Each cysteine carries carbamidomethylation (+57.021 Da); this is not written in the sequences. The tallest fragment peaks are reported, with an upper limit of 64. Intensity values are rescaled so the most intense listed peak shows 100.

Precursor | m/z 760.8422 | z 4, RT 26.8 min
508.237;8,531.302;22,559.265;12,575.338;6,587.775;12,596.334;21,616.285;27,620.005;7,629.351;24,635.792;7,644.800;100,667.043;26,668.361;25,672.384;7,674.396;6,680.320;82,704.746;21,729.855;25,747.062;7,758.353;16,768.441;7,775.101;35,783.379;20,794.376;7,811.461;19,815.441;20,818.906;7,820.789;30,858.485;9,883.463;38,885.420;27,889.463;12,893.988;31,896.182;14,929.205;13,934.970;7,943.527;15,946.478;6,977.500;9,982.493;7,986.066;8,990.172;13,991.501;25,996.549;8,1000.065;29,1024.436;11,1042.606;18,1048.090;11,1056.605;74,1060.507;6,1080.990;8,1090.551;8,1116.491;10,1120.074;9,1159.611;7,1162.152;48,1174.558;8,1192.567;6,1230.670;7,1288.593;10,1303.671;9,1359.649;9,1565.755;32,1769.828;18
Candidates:
1. SYDGISWALDEDTEVAGGGGGGMFHGGGKGR, probability 99%
Molecular formula: C129H190N38O46S; Calculated mass: 3039.3417 Da; Measured neutral mass: 3039.340 Da
What each peak is:
508.237;8 "unassigned",531.302;22 "y6",559.265;12 "y12(2+)",575.338;6 "unassigned",587.775;12 "y13(2+)",596.334;21 "unassigned",616.285;27 "y14(2+)",620.005;7 "unassigned",629.351;24 "unassigned",635.792;7 "unassigned",644.800;100 "y15(2+)",667.043;26 "unassigned",668.361;25 "y7",672.384;7 "unassigned",674.396;6 "unassigned",680.320;82 "y16(2+)",704.746;21 "unassigned",729.855;25 "y17(2+)",747.062;7 "unassigned",758.353;16 "unassigned",768.441;7 "unassigned",775.101;35 "unassigned",783.379;20 "unassigned",794.376;7 "y18(2+)",811.461;19 "unassigned",815.441;20 "y8",818.906;7 "unassigned",820.789;30 "unassigned",858.485;9 "unassigned",883.463;38 "unassigned",885.420;27 "unassigned",889.463;12 "unassigned",893.988;31 "unassigned",896.182;14 "unassigned",929.205;13 "unassigned",934.970;7 "unassigned",943.527;15 "unassigned",946.478;6 "y9",977.500;9 "unassigned",982.493;7 "unassigned",986.066;8 "unassigned",990.172;13 "unassigned",991.501;25 "unassigned",996.549;8 "unassigned",1000.065;29 "unassigned",1024.436;11 "y22(2+)",1042.606;18 "unassigned",1048.090;11 "unassigned",1056.605;74 "unassigned",1060.507;6 "y11",1080.990;8 "y23(2+)",1090.551;8 "unassigned",1116.491;10 "y24(2+)",1120.074;9 "unassigned",1159.611;7 "unassigned",1162.152;48 "unassigned",1174.558;8 "y13",1192.567;6 "unassigned",1230.670;7 "unassigned",1288.593;10 "y15",1303.671;9 "unassigned",1359.649;9 "y16",1565.755;32 "unassigned",1769.828;18 "unassigned"

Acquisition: organism=Arabidopsis thaliana. The sample: material: rosette leaf, StrepTactin affinity eluate. Proteolysis was carried out with trypsin. Acquisition instrument: Q Exactive.